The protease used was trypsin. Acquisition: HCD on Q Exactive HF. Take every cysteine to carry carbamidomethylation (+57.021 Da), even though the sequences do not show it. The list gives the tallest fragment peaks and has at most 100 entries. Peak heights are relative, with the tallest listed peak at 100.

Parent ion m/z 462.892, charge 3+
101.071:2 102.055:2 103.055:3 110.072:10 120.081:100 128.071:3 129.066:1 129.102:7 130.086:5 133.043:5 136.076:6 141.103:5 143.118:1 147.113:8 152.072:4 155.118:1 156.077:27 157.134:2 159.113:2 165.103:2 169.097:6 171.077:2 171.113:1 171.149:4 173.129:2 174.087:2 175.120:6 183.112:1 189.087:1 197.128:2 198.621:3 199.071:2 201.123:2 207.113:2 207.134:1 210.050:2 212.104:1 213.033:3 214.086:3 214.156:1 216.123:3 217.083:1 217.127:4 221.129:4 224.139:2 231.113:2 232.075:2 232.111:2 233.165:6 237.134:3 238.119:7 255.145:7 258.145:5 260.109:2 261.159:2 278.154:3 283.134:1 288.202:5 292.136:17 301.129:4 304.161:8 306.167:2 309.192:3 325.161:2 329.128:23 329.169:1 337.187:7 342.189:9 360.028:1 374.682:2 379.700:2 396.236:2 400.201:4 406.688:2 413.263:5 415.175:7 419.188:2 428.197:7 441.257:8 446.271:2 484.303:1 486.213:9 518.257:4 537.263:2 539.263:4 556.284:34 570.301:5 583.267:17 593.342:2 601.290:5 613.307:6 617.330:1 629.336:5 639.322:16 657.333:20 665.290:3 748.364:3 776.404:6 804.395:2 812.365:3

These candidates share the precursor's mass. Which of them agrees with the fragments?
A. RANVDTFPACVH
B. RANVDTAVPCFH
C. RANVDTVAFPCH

Option A. Matching the b and y ions to the spectrum gives 13 for A, 7 for B and 7 for C.

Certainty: 99%
Fragment assignments: 110.072 = immonium H, 120.081 = immonium F, 133.043 = immonium C(cam), 141.103 = int(PA-CO), 156.077 = y1, 169.097 = int(PA), 189.087 = int(DT-CO), 199.071 = int(DT-H2O), 217.083 = int(DT), 221.129 = b4^2, 232.075 = int(AC), 237.134 = y2-H2O, 255.145 = y2, 292.136 = y5^2, 325.161 = b3-NH3, 329.128 = int(PAC), 329.169 = b6^2, 342.189 = b3, 413.263 = a4, 415.175 = y3, 428.197 = int(PACV), 441.257 = b4, 486.213 = y4, 539.263 = b5-NH3, 556.284 = b5, 583.267 = y5, 629.336 = a6, 639.322 = b6-H2O, 657.333 = b6, 776.404 = a7, 804.395 = b7